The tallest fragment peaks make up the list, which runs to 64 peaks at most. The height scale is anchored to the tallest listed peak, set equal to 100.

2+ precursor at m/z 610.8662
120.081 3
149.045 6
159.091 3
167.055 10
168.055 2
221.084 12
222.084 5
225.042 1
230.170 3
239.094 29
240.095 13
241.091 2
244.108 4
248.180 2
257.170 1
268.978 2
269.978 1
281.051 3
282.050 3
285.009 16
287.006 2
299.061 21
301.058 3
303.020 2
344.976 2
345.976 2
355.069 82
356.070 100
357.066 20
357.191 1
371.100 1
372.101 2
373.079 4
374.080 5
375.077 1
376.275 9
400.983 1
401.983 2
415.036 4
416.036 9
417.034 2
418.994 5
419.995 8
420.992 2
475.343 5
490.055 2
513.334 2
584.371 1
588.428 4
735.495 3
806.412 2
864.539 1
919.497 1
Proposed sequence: WGLEFLVK(tmt) (confidence 0.85); alternatively another sequence or form (confidence 0.15)
Elemental formula: C58[13C]4H94N11[15N]O13 | Calculated monoisotopic mass: 1219.7168 Da | Mass error: +0.9 ppm | Share of listed intensity explained: 8% | Bond coverage: 6 of 7 | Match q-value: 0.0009 | From protein: Outer membrane homotrimeric porin (DQK91_00960, A0A6P1ZL49)
Peak annotations: 120.08 = immonium F | 159.09 = immonium W | 230.17 = tag ion | 244.11 = b2 | 357.19 = b3 | 376.28 = y1 | 475.34 = y2 | 588.43 = y3 | 735.50 = y4 | 864.54 = y5

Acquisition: The specimen is from Oceanidesulfovibrio marinus. Sample conditions: run type: fraction series; strain: CS1; material: cells. Cleaved with trypsin. Instrument: Q Exactive Plus, HCD.